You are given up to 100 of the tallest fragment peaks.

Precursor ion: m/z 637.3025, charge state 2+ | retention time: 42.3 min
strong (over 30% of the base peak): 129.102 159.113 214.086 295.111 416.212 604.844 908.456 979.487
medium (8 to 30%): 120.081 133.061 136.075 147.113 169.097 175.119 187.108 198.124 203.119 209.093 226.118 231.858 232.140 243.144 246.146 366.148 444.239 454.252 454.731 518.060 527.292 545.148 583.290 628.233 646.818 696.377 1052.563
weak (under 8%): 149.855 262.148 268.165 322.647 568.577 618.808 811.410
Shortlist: {"FM[+15.9949]APDIEAAHR": "very high, 99%"}
Modified residues: oxidation on M2 | Chemical formula: C55H84N16O17S | Error: -1.3 ppm | Matched intensity: 27% | Species: Homo sapiens | Stretches of unproven order: F1-M2, A8-H10
Peaks accounted for: y1 (175.119) | y4 (454.252) | y5 (583.290) | y6 (696.377) | y7 (811.410) | y8 (908.456) | y8++ (454.731) | y9 (979.487) | b2 (295.111) | b3 (366.148) | imm. F (120.081)

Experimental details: The sample originates from Homo sapiens. Sample details: material: breast cancer cells; treatment: IgG control immunoprecipitation. The digesting enzyme was trypsin. Fragmentation: HCD; instrument: Q Exactive HF.